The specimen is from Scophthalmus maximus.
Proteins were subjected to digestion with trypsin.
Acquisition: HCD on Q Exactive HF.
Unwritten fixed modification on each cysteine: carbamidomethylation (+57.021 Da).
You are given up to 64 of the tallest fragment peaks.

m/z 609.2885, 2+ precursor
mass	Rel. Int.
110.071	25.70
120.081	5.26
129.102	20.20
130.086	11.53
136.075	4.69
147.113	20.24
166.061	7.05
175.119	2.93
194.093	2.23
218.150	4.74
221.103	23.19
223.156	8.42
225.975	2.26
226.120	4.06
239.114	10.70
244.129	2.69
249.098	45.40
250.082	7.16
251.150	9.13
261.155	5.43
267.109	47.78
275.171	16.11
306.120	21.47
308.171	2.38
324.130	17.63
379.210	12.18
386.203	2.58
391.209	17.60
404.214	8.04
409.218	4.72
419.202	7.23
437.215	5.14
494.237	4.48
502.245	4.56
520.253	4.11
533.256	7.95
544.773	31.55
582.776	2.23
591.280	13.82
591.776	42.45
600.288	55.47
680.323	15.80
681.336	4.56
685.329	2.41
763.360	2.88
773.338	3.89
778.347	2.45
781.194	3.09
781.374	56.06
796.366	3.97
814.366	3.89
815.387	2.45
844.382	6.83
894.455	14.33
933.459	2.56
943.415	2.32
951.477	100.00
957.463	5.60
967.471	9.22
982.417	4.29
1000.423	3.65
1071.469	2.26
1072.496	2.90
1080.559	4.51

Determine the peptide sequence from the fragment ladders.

Precursor: m/z 609.2885; charge: 2+; neutral mass: 1216.562 Da.

y ladder as read from the C-terminus, with water plus a proton (19.018) as the base:
y1 147.113: +128.095 = K
y2 218.150: +71.037 = A
y3 275.171: +57.021 = G
y4 404.214: +129.043 = E
y5 533.256: +129.042 = E
y6 680.323: +147.067 = F
y7 781.374: +101.051 = T
y8 894.455: +113.081 = L/I
y9 951.477: +57.022 = G
Interval from the last y ion to the full peptide (MH+): 266.09 = a gap that could be E + H

b ions read from the N-terminal end; the starting point is a proton (1.007):
b2 267.109: +266.102 = a gap that could be E + H
b3 324.130: +57.021 = G
b4 437.215: +113.085 = L/I
b6 685.329: +248.114 = a gap that could be F + T
b7 814.366: +129.037 = E
b8 943.415: +129.049 = E
b 1071.469: +128.054 = a gap that could be Q, or A + G
What is left from the last b ion to MH+ less water: 128.09 = K

Sequence with mass gaps: [266.102]GLTFEEGAK. Leu and Ile weigh the same, so both are written L.

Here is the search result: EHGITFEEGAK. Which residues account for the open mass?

EH weighs 266.102, for the gap of 266.102.
Its calculated mass is 1216.572 Da, and the precursor gives 1216.562.

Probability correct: 90%
Annotation: 147.113 is y1; 218.150 is y2; 275.171 is y3; 404.214 is y4; 533.256 is y5; 680.323 is y6; 781.374 is y7; 894.455 is y8; 951.477 is y9; 544.773 is y10^2; 267.109 is b2; 324.130 is b3; 437.215 is b4; 685.329 is b6; 814.366 is b7; 943.415 is b8; 1071.469 is b10; 129.102 is y1-H2O; 130.086 is y1-NH3; 386.203 is y4-H2O; 763.360 is y7-H2O; 933.459 is y9-H2O; 249.098 is b2-H2O; 306.120 is b3-H2O; 419.202 is b4-H2O; 520.253 is b5-H2O; 796.366 is b7-H2O; 982.417 is b9-H2O; 239.114 is a2; 409.218 is a4; 600.288 is precursor-H2O^2; 308.171 is internal HGI; 110.071 is immonium H; 120.081 is immonium F
Looks chimeric with: HLEETYALNK/2 at m/z 609.31, with 251.150 is b2; 261.155 is y2; 844.382 is b7; 957.463 is b8; 967.471 is y8; 1080.559 is y9